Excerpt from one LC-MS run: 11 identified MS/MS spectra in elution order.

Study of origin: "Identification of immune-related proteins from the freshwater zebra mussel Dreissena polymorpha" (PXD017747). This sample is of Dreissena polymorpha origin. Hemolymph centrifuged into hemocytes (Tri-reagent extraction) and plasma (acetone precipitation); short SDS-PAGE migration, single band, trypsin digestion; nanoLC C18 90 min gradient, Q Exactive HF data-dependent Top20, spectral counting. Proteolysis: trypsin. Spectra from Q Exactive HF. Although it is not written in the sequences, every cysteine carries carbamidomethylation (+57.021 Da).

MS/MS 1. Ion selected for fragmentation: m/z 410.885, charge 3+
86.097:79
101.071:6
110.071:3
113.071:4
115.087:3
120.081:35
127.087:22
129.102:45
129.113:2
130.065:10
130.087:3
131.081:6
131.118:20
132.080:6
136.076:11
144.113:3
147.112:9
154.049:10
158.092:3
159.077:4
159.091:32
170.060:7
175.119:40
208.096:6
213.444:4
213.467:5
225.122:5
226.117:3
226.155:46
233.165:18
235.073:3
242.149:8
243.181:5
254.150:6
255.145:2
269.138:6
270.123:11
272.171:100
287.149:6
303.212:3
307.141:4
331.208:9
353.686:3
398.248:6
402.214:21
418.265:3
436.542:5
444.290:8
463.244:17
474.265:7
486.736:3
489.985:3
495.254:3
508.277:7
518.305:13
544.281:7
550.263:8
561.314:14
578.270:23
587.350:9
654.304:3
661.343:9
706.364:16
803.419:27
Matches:
- LQWPKDCKR, very strong
Bond coverage: 7 of 8; Observed mass: 1229.633 Da; Stretches of unproven order: L1-Q2
Assigned peaks:
86.097:79 [imm. L/I]
101.071:6 [imm. Q]
110.071:3 [?]
113.071:4 [?]
115.087:3 [?]
120.081:35 [?]
127.087:22 [?]
129.102:45 [?]
129.113:2 [imm. R]
130.065:10 [?]
130.087:3 [?]
131.081:6 [?]
131.118:20 [?]
132.080:6 [?]
136.076:11 [?]
144.113:3 [?]
147.112:9 [?]
154.049:10 [?]
158.092:3 [y1-NH3]
159.077:4 [?]
159.091:32 [imm. W]
170.060:7 [?]
175.119:40 [y1]
208.096:6 [?]
213.444:4 [?]
213.467:5 [?]
225.122:5 [b2-NH3]
226.117:3 [?]
226.155:46 [?]
233.165:18 [?]
235.073:3 [?]
242.149:8 [b2]
243.181:5 [?]
254.150:6 [?]
255.145:2 [?]
269.138:6 [?]
270.123:11 [?]
272.171:100 [?]
287.149:6 [?]
303.212:3 [y2]
307.141:4 [?]
331.208:9 [?]
353.686:3 [y5²⁺]
398.248:6 [?]
402.214:21 [y6²⁺]
418.265:3 [?]
436.542:5 [?]
444.290:8 [?]
463.244:17 [y3]
474.265:7 [?]
486.736:3 [y7-NH3²⁺]
489.985:3 [?]
495.254:3 [y7²⁺]
508.277:7 [?]
518.305:13 [?]
544.281:7 [?]
550.263:8 [?]
561.314:14 [?]
578.270:23 [y4]
587.350:9 [?]
654.304:3 [?]
661.343:9 [?]
706.364:16 [y5]
803.419:27 [y6]

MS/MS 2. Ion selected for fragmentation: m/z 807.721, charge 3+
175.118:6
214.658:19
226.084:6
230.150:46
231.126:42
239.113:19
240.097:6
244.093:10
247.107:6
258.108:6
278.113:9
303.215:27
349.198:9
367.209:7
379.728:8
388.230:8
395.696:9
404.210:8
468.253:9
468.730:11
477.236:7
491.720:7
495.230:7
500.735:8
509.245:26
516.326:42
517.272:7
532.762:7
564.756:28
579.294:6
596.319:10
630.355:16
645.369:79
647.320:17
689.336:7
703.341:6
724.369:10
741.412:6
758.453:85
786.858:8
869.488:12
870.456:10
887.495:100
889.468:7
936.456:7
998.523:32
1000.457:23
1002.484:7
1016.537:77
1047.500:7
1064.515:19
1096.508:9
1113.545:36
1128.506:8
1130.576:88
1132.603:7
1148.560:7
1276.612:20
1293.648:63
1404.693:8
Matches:
- TKHTQQM[Oxidation]EQYNEELENVRK, very strong
Bond coverage: 14 of 18; Observed mass: 2420.141 Da; Stretches of unproven order: T1-K2, M7-E8, N16-V17, R18-K19
Assigned peaks:
175.118:6 [?]
214.658:19 [?]
226.084:6 [internal NE-H2O]
230.150:46 [b2]
231.126:42 [?]
239.113:19 [internal HT]
240.097:6 [internal EQ-H2O]
244.093:10 [internal NE]
247.107:6 [?]
258.108:6 [internal EQ]
278.113:9 [internal YN]
303.215:27 [y2]
349.198:9 [b3-H2O]
367.209:7 [b3]
379.728:8 [y6²⁺]
388.230:8 [?]
395.696:9 [?]
404.210:8 [?]
468.253:9 [b4]
468.730:11 [?]
477.236:7 [?]
491.720:7 [b8-H2O²⁺]
495.230:7 [internal HTQQ]
500.735:8 [b8²⁺]
509.245:26 [?]
516.326:42 [y4]
517.272:7 [?]
532.762:7 [?]
564.756:28 [b9²⁺]
579.294:6 [b5-NH3]
596.319:10 [b5]
630.355:16 [?]
645.369:79 [y5]
647.320:17 [y10²⁺]
689.336:7 [?]
703.341:6 [?]
724.369:10 [b6]
741.412:6 [y6-NH3]
758.453:85 [y6]
786.858:8 [?]
869.488:12 [y7-H2O]
870.456:10 [y7-NH3]
887.495:100 [y7]
889.468:7 [?]
936.456:7 [b8-CH4SO]
998.523:32 [y8-H2O]
1000.457:23 [b8]
1002.484:7 [?]
1016.537:77 [y8]
1047.500:7 [?]
1064.515:19 [y17-CH4SO²⁺]
1096.508:9 [y17²⁺]
1113.545:36 [y9-NH3]
1128.506:8 [b9]
1130.576:88 [y9]
1132.603:7 [?]
1148.560:7 [?]
1276.612:20 [y10-NH3]
1293.648:63 [y10]
1404.693:8 [y11-NH3]

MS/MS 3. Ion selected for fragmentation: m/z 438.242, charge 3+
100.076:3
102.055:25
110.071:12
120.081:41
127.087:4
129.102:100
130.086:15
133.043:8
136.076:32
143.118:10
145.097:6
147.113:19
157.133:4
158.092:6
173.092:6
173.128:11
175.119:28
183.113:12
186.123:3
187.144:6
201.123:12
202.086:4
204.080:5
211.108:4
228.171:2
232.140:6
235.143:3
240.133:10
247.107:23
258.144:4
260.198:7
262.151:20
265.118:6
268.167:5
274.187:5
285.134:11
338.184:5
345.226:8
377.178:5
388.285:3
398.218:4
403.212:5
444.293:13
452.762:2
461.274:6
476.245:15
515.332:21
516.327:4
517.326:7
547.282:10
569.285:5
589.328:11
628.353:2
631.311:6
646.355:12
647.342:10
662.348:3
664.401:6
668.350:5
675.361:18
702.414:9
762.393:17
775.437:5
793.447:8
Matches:
- EYVKEFEKLK, very strong
Bond coverage: 7 of 9; Protein match: Isocitrate dehydrogenase [NADP] (DPMN_020982, A0A9D4NM55); Observed mass: 1311.704 Da; Stretches of unproven order: E1-V3
Assigned peaks:
100.076:3 [?]
102.055:25 [a1]
110.071:12 [?]
120.081:41 [imm. F]
127.087:4 [?]
129.102:100 [y1-H2O]
130.086:15 [y1-NH3]
133.043:8 [?]
136.076:32 [imm. Y]
143.118:10 [?]
145.097:6 [?]
147.113:19 [y1]
157.133:4 [?]
158.092:6 [?]
173.092:6 [?]
173.128:11 [?]
175.119:28 [?]
183.113:12 [?]
186.123:3 [?]
187.144:6 [?]
201.123:12 [?]
202.086:4 [?]
204.080:5 [?]
211.108:4 [?]
228.171:2 [?]
232.140:6 [?]
235.143:3 [?]
240.133:10 [?]
247.107:23 [?]
258.144:4 [?]
260.198:7 [y2]
262.151:20 [?]
265.118:6 [a2]
268.167:5 [?]
274.187:5 [?]
285.134:11 [?]
338.184:5 [?]
345.226:8 [?]
377.178:5 [?]
388.285:3 [y3]
398.218:4 [?]
403.212:5 [?]
444.293:13 [?]
452.762:2 [y7-NH3²⁺]
461.274:6 [y7²⁺]
476.245:15 [?]
515.332:21 [?]
516.327:4 [?]
517.326:7 [y4]
547.282:10 [?]
569.285:5 [?]
589.328:11 [?]
628.353:2 [?]
631.311:6 [b5-H2O]
646.355:12 [?]
647.342:10 [?]
662.348:3 [?]
664.401:6 [y5]
668.350:5 [?]
675.361:18 [?]
702.414:9 [?]
762.393:17 [?]
775.437:5 [y6-H2O]
793.447:8 [y6]
Probable co-eluting peptide: LSCAVIGR (2+), giving 175.119 [y1]; 201.123 [b2]; 232.140 [y2]; 345.226 [y3]; 444.293 [y4]; 515.332 [y5]; 675.361 [y6]; 762.393 [y7]

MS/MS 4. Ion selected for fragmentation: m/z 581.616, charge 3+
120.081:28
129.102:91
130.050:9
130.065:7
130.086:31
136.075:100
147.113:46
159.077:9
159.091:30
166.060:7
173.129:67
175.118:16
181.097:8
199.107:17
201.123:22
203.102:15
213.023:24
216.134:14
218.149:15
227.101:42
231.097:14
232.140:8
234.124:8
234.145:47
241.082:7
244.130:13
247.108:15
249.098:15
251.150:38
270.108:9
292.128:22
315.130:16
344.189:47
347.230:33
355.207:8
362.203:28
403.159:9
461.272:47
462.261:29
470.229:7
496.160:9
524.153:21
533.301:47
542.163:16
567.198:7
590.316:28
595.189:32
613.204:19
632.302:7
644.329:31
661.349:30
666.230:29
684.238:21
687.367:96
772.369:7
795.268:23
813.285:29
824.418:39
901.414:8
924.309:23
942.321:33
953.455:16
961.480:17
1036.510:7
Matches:
- MDKSAVGTEYQADLSK, very strong
Bond coverage: 9 of 15; Protein match: SH3 domain-containing protein (DPMN_053026, A0A9D4CMY5); Observed mass: 1741.826 Da; Stretches of unproven order: M1-V6, G7-T8
Assigned peaks:
120.081:28 [?]
129.102:91 [y1-H2O]
130.050:9 [?]
130.065:7 [?]
130.086:31 [y1-NH3]
136.075:100 [imm. Y]
147.113:46 [y1]
159.077:9 [?]
159.091:30 [?]
166.060:7 [?]
173.129:67 [?]
175.118:16 [?]
181.097:8 [?]
199.107:17 [?]
201.123:22 [?]
203.102:15 [?]
213.023:24 [?]
216.134:14 [y2-H2O]
218.149:15 [?]
227.101:42 [?]
231.097:14 [?]
232.140:8 [?]
234.124:8 [?]
234.145:47 [y2]
241.082:7 [?]
244.130:13 [?]
247.108:15 [?]
249.098:15 [?]
251.150:38 [?]
270.108:9 [?]
292.128:22 [?]
315.130:16 [internal QAD]
344.189:47 [?]
347.230:33 [y3]
355.207:8 [?]
362.203:28 [?]
403.159:9 [?]
461.272:47 [?]
462.261:29 [y4]
470.229:7 [?]
496.160:9 [?]
524.153:21 [?]
533.301:47 [y5]
542.163:16 [?]
567.198:7 [?]
590.316:28 [?]
595.189:32 [?]
613.204:19 [?]
632.302:7 [b6]
644.329:31 [y6-NH3]
661.349:30 [y6]
666.230:29 [?]
684.238:21 [?]
687.367:96 [?]
772.369:7 [b8-H2O]
795.268:23 [?]
813.285:29 [?]
824.418:39 [y7]
901.414:8 [b9-H2O]
924.309:23 [?]
942.321:33 [?]
953.455:16 [y8]
961.480:17 [?]
1036.510:7 [y9-H2O]

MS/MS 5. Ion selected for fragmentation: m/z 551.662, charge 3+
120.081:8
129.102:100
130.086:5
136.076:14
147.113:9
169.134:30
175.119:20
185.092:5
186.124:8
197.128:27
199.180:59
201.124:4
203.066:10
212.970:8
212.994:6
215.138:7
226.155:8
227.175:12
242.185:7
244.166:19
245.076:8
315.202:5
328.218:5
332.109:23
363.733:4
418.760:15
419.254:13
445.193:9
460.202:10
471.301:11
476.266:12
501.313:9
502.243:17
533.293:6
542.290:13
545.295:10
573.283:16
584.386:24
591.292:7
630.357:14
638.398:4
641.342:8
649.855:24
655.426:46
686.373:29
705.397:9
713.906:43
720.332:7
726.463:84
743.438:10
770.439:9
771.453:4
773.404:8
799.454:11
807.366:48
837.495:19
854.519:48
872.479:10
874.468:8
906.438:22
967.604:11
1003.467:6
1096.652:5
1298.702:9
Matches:
- LLKSDEIQAALRAPK, very strong
Bond coverage: 13 of 14; Protein match: Large ribosomal subunit protein uL4 C-terminal domain-containing protein (DPMN_106586, A0A9D4QJX5); Observed mass: 1651.964 Da; Stretches of unproven order: S4-D5
Assigned peaks:
120.081:8 [?]
129.102:100 [y1-H2O]
130.086:5 [y1-NH3]
136.076:14 [?]
147.113:9 [y1]
169.134:30 [b3-H2O²⁺]
175.119:20 [?]
185.092:5 [?]
186.124:8 [?]
197.128:27 [?]
199.180:59 [a2]
201.124:4 [?]
203.066:10 [internal SD]
212.970:8 [?]
212.994:6 [?]
215.138:7 [?]
226.155:8 [y2-H2O]
227.175:12 [b2]
242.185:7 [internal LK]
244.166:19 [y2]
245.076:8 [internal DE]
315.202:5 [y3]
328.218:5 [y6²⁺]
332.109:23 [internal SDE]
363.733:4 [y7²⁺]
418.760:15 [?]
419.254:13 [y8-NH3²⁺]
445.193:9 [internal SDEI]
460.202:10 [internal KSDE]
471.301:11 [y4]
476.266:12 [?]
501.313:9 [?]
502.243:17 [?]
533.293:6 [?]
542.290:13 [?]
545.295:10 [?]
573.283:16 [?]
584.386:24 [y5]
591.292:7 [?]
630.357:14 [?]
638.398:4 [y6-NH3]
641.342:8 [y12-NH3²⁺]
649.855:24 [y12²⁺]
655.426:46 [y6]
686.373:29 [b6]
705.397:9 [b13²⁺]
713.906:43 [y13²⁺]
720.332:7 [?]
726.463:84 [y7]
743.438:10 [?]
770.439:9 [y14²⁺]
771.453:4 [?]
773.404:8 [?]
799.454:11 [b7]
807.366:48 [?]
837.495:19 [y8-NH3]
854.519:48 [y8]
872.479:10 [?]
874.468:8 [?]
906.438:22 [?]
967.604:11 [y9]
1003.467:6 [?]
1096.652:5 [y10]
1298.702:9 [y12]
Probable co-eluting peptide: VPVSEDMLGR (2+), giving 175.119 [y1]; 197.128 [b2]; 476.266 [y4]; 591.292 [y5]; 720.332 [y6]; 807.366 [y7]; 906.438 [y8]

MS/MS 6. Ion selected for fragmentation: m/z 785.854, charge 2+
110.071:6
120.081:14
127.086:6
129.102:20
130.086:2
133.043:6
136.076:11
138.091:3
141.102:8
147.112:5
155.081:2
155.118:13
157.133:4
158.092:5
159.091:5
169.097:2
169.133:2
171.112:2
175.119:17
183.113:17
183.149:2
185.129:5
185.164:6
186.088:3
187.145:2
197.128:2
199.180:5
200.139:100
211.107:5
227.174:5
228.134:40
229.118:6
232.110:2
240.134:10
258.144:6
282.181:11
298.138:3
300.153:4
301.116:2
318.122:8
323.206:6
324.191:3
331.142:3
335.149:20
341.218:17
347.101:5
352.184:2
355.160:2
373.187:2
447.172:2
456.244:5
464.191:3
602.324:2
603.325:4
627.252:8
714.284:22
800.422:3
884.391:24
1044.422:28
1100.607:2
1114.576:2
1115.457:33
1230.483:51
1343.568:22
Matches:
- NLLDACVASYECR, very strong
Bond coverage: 10 of 12; Observed mass: 1569.693 Da; Stretches of unproven order: N1-L2, V7-A8
Assigned peaks:
110.071:6 [?]
120.081:14 [?]
127.086:6 [?]
129.102:20 [?]
130.086:2 [?]
133.043:6 [imm. C(cam)]
136.076:11 [imm. Y]
138.091:3 [?]
141.102:8 [?]
147.112:5 [?]
155.081:2 [?]
155.118:13 [?]
157.133:4 [?]
158.092:5 [y1-NH3]
159.091:5 [?]
169.097:2 [?]
169.133:2 [?]
171.112:2 [internal VA]
175.119:17 [y1]
183.113:17 [?]
183.149:2 [?]
185.129:5 [?]
185.164:6 [?]
186.088:3 [?]
187.145:2 [?]
197.128:2 [?]
199.180:5 [internal LL-CO]
200.139:100 [a2]
211.107:5 [b2-NH3]
227.174:5 [internal LL]
228.134:40 [b2]
229.118:6 [internal LD]
232.110:2 [?]
240.134:10 [internal VAS-H2O]
258.144:6 [internal VAS]
282.181:11 [?]
298.138:3 [?]
300.153:4 [internal LDA]
301.116:2 [?]
318.122:8 [y2-NH3]
323.206:6 [b3-H2O]
324.191:3 [b3-NH3]
331.142:3 [internal ACV]
335.149:20 [y2]
341.218:17 [b3]
347.101:5 [internal DAC]
352.184:2 [?]
355.160:2 [?]
373.187:2 [?]
447.172:2 [?]
456.244:5 [b4]
464.191:3 [y3]
602.324:2 [?]
603.325:4 [?]
627.252:8 [y4]
714.284:22 [y5]
800.422:3 [?]
884.391:24 [y7]
1044.422:28 [y8]
1100.607:2 [?]
1114.576:2 [?]
1115.457:33 [y9]
1230.483:51 [y10]
1343.568:22 [y11]

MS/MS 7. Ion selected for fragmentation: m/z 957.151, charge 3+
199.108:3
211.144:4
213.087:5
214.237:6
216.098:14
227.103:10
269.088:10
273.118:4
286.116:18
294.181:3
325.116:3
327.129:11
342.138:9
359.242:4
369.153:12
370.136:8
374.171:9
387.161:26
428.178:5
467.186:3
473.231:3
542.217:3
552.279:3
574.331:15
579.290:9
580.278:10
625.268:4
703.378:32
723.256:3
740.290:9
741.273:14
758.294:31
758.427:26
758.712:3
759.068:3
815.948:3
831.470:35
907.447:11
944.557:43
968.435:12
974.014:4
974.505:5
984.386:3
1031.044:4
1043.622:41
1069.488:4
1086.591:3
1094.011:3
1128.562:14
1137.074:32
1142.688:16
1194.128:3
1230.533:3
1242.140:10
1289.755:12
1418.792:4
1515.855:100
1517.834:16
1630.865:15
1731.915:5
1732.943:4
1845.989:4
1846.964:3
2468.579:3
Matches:
- NGNTPLPDNTNTDPEFVVLKETNAIR, very strong
Bond coverage: 18 of 25; Protein match: VWFA domain-containing protein (DPMN_143807, A0A9D4JKC9); Observed mass: 2868.431 Da; Stretches of unproven order: N1-N3, P5-L6, P7-D8, T22-N23, A24-R26
Assigned peaks:
199.108:3 [internal TP]
211.144:4 [internal PL]
213.087:5 [internal PD]
214.237:6 [?]
216.098:14 [internal NT]
227.103:10 [internal PE]
269.088:10 [b3-NH3]
273.118:4 [internal GNT]
286.116:18 [b3]
294.181:3 [?]
325.116:3 [?]
327.129:11 [internal PDN]
342.138:9 [?]
359.242:4 [y3]
369.153:12 [b4-H2O]
370.136:8 [b4-NH3]
374.171:9 [internal PEF]
387.161:26 [b4]
428.178:5 [internal PDNT]
467.186:3 [b5-NH3]
473.231:3 [?]
542.217:3 [internal PDNTN]
552.279:3 [?]
574.331:15 [y5]
579.290:9 [b6-H2O]
580.278:10 [b6-NH3]
625.268:4 [?]
703.378:32 [y6]
723.256:3 [?]
740.290:9 [?]
741.273:14 [?]
758.294:31 [?]
758.427:26 [y13²⁺]
758.712:3 [?]
759.068:3 [?]
815.948:3 [y14²⁺]
831.470:35 [y7]
907.447:11 [?]
944.557:43 [y8]
968.435:12 [?]
974.014:4 [y17²⁺]
974.505:5 [?]
984.386:3 [?]
1031.044:4 [y18²⁺]
1043.622:41 [y9]
1069.488:4 [?]
1086.591:3 [?]
1094.011:3 [?]
1128.562:14 [y20-NH3²⁺]
1137.074:32 [y20²⁺]
1142.688:16 [y10]
1194.128:3 [?]
1230.533:3 [?]
1242.140:10 [y22²⁺]
1289.755:12 [y11]
1418.792:4 [y12]
1515.855:100 [y13]
1517.834:16 [?]
1630.865:15 [y14]
1731.915:5 [y15]
1732.943:4 [?]
1845.989:4 [y16]
1846.964:3 [?]
2468.579:3 [?]

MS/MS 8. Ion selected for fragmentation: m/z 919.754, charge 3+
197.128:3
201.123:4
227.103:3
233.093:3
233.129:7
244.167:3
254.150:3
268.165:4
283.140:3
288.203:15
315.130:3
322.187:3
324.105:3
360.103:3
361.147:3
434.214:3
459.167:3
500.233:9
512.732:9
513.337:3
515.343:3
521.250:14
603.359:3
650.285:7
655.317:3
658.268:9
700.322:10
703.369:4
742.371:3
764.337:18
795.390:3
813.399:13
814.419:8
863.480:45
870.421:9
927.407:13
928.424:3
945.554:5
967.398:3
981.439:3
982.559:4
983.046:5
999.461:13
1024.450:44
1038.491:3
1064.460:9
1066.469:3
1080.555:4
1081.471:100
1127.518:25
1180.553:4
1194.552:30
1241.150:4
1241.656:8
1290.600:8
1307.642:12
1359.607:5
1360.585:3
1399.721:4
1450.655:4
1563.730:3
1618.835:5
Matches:
- APVSTDELGEQYCLIGPYNESCVR, very strong
Bond coverage: 16 of 23; Protein match: Glycogen [starch] synthase (DPMN_010027, A0A9D4N0R5); Observed mass: 2756.240 Da; Stretches of unproven order: A1-V3, S4-E7, C22-R24
Assigned peaks:
197.128:3 [internal PV]
201.123:4 [?]
227.103:3 [?]
233.093:3 [?]
233.129:7 [?]
244.167:3 [?]
254.150:3 [?]
268.165:4 [b3]
283.140:3 [?]
288.203:15 [?]
315.130:3 [internal GEQ]
322.187:3 [?]
324.105:3 [?]
360.103:3 [?]
361.147:3 [?]
434.214:3 [y3]
459.167:3 [?]
500.233:9 [internal PVSTD]
512.732:9 [y8²⁺]
513.337:3 [?]
515.343:3 [?]
521.250:14 [y4]
603.359:3 [?]
650.285:7 [y5]
655.317:3 [?]
658.268:9 [?]
700.322:10 [b7]
703.369:4 [?]
742.371:3 [?]
764.337:18 [y6]
795.390:3 [b8-H2O]
813.399:13 [b8]
814.419:8 [?]
863.480:45 [?]
870.421:9 [b9]
927.407:13 [y7]
928.424:3 [?]
945.554:5 [?]
967.398:3 [?]
981.439:3 [b10-H2O]
982.559:4 [?]
983.046:5 [?]
999.461:13 [b10]
1024.450:44 [y8]
1038.491:3 [?]
1064.460:9 [y9-NH3]
1066.469:3 [?]
1080.555:4 [?]
1081.471:100 [y9]
1127.518:25 [b11]
1180.553:4 [?]
1194.552:30 [y10]
1241.150:4 [?]
1241.656:8 [?]
1290.600:8 [b12]
1307.642:12 [y11]
1359.607:5 [?]
1360.585:3 [?]
1399.721:4 [?]
1450.655:4 [y12-NH3]
1563.730:3 [?]
1618.835:5 [?]

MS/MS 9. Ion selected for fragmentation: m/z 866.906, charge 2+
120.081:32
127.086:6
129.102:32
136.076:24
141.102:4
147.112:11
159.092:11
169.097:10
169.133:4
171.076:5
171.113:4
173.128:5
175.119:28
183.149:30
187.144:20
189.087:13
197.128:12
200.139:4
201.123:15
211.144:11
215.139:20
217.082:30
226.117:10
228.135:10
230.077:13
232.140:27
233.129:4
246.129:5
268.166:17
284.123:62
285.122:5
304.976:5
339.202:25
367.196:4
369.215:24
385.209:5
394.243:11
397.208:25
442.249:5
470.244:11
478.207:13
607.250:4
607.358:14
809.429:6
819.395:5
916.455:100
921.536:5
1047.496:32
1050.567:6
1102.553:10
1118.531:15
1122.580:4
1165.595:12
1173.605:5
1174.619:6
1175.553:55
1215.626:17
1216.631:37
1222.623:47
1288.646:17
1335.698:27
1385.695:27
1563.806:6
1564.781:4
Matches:
- SEMPLGAMPVLEMDGR, very strong
Bond coverage: 12 of 15; Observed mass: 1731.797 Da; Stretches of unproven order: S1-E2, V10-L11, M13-D14
Assigned peaks:
120.081:32 [?]
127.086:6 [?]
129.102:32 [?]
136.076:24 [?]
141.102:4 [?]
147.112:11 [?]
159.092:11 [?]
169.097:10 [?]
169.133:4 [?]
171.076:5 [?]
171.113:4 [?]
173.128:5 [?]
175.119:28 [y1]
183.149:30 [?]
187.144:20 [?]
189.087:13 [a2]
197.128:12 [?]
200.139:4 [?]
201.123:15 [?]
211.144:11 [?]
215.139:20 [?]
217.082:30 [b2]
226.117:10 [?]
228.135:10 [?]
230.077:13 [?]
232.140:27 [y2]
233.129:4 [?]
246.129:5 [?]
268.166:17 [internal PLG]
284.123:62 [?]
285.122:5 [?]
304.976:5 [?]
339.202:25 [internal PLGA]
367.196:4 [?]
369.215:24 [?]
385.209:5 [?]
394.243:11 [?]
397.208:25 [?]
442.249:5 [?]
470.244:11 [internal PLGAM]
478.207:13 [y4]
607.250:4 [y5]
607.358:14 [?]
809.429:6 [?]
819.395:5 [y7]
916.455:100 [y8]
921.536:5 [?]
1047.496:32 [y9]
1050.567:6 [?]
1102.553:10 [?]
1118.531:15 [y10]
1122.580:4 [?]
1165.595:12 [?]
1173.605:5 [?]
1174.619:6 [?]
1175.553:55 [y11]
1215.626:17 [?]
1216.631:37 [?]
1222.623:47 [?]
1288.646:17 [y12]
1335.698:27 [?]
1385.695:27 [y13]
1563.806:6 [?]
1564.781:4 [?]

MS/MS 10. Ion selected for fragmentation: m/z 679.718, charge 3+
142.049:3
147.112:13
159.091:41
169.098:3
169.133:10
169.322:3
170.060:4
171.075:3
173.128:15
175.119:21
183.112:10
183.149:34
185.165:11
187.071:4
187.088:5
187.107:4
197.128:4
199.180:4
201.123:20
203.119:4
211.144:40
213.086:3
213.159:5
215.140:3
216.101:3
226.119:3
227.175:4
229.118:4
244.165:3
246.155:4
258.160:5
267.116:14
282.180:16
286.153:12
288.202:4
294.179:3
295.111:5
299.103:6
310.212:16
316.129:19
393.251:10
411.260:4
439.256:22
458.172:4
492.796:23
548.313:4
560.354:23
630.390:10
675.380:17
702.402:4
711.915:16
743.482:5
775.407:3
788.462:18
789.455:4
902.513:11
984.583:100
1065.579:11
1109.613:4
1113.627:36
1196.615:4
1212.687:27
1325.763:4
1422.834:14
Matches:
- ISVWEPLVEPVLDSGKLR, very strong
Bond coverage: 11 of 17; Observed mass: 2036.132 Da; Stretches of unproven order: I1-S2, V3-E5, P10-V11, S14-K16
Assigned peaks:
142.049:3 [?]
147.112:13 [?]
159.091:41 [imm. W]
169.098:3 [internal SV-H2O]
169.133:10 [internal PV-CO]
169.322:3 [?]
170.060:4 [?]
171.075:3 [?]
173.128:15 [a2]
175.119:21 [y1]
183.112:10 [b2-H2O]
183.149:34 [internal PL-CO]
185.165:11 [internal LV-CO]
187.071:4 [?]
187.088:5 [?]
187.107:4 [internal SV]
197.128:4 [internal PV]
199.180:4 [?]
201.123:20 [b2]
203.119:4 [?]
211.144:40 [internal PL]
213.086:3 [?]
213.159:5 [internal LV]
215.140:3 [?]
216.101:3 [?]
226.119:3 [?]
227.175:4 [?]
229.118:4 [internal VE]
244.165:3 [?]
246.155:4 [?]
258.160:5 [internal VW-CO]
267.116:14 [?]
282.180:16 [b3-H2O]
286.153:12 [internal VW]
288.202:4 [y2]
294.179:3 [?]
295.111:5 [?]
299.103:6 [?]
310.212:16 [internal PLV]
316.129:19 [internal WE]
393.251:10 [?]
411.260:4 [?]
439.256:22 [internal EPLV]
458.172:4 [?]
492.796:23 [y9²⁺]
548.313:4 [y10-H2O²⁺]
560.354:23 [y5]
630.390:10 [?]
675.380:17 [y6]
702.402:4 [?]
711.915:16 [y13²⁺]
743.482:5 [?]
775.407:3 [?]
788.462:18 [y7]
789.455:4 [?]
902.513:11 [?]
984.583:100 [y9]
1065.579:11 [?]
1109.613:4 [?]
1113.627:36 [y10]
1196.615:4 [?]
1212.687:27 [y11]
1325.763:4 [y12]
1422.834:14 [y13]

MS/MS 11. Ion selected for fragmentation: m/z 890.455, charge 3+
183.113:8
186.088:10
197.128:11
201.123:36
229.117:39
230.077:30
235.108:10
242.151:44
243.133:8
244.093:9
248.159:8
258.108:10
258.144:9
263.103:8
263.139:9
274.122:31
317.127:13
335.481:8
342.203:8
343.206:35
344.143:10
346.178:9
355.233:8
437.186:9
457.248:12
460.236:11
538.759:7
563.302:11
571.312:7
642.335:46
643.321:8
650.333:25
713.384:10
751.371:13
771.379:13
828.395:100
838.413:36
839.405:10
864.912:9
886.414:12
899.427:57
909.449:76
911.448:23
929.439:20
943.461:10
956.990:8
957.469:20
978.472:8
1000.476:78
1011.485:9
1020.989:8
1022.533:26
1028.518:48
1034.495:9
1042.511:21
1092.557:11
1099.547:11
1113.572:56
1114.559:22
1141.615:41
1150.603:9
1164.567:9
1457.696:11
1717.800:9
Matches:
- TGLGGEVVSEVIMGQVLTAGEGQNPAR, strong
Bond coverage: 12 of 26; Protein match: Acetyl-CoA acetyltransferase (DPMN_042379, A0A9D4HYQ9); Observed mass: 2668.343 Da; Stretches of unproven order: T1-V8, S9-E10, M13-V16, G22-Q23, P25-R27
Assigned peaks:
183.113:8 [?]
186.088:10 [internal GQ]
197.128:11 [?]
201.123:36 [internal EV-CO]
229.117:39 [internal EV]
230.077:30 [?]
235.108:10 [?]
242.151:44 [?]
243.133:8 [?]
244.093:9 [internal GGE]
248.159:8 [?]
258.108:10 [internal AGE]
258.144:9 [?]
263.103:8 [?]
263.139:9 [?]
274.122:31 [?]
317.127:13 [internal MGQ]
335.481:8 [?]
342.203:8 [internal EVI]
343.206:35 [y3]
344.143:10 [?]
346.178:9 [?]
355.233:8 [?]
437.186:9 [?]
457.248:12 [y4]
460.236:11 [?]
538.759:7 [?]
563.302:11 [?]
571.312:7 [?]
642.335:46 [y6]
643.321:8 [?]
650.333:25 [?]
713.384:10 [b8]
751.371:13 [?]
771.379:13 [y7]
828.395:100 [y8]
838.413:36 [?]
839.405:10 [?]
864.912:9 [?]
886.414:12 [?]
899.427:57 [y9]
909.449:76 [?]
911.448:23 [b10-H2O]
929.439:20 [b10]
943.461:10 [?]
956.990:8 [?]
957.469:20 [?]
978.472:8 [?]
1000.476:78 [y10]
1011.485:9 [?]
1020.989:8 [?]
1022.533:26 [?]
1028.518:48 [b11]
1034.495:9 [?]
1042.511:21 [?]
1092.557:11 [?]
1099.547:11 [?]
1113.572:56 [y11]
1114.559:22 [?]
1141.615:41 [b12]
1150.603:9 [?]
1164.567:9 [?]
1457.696:11 [?]
1717.800:9 [?]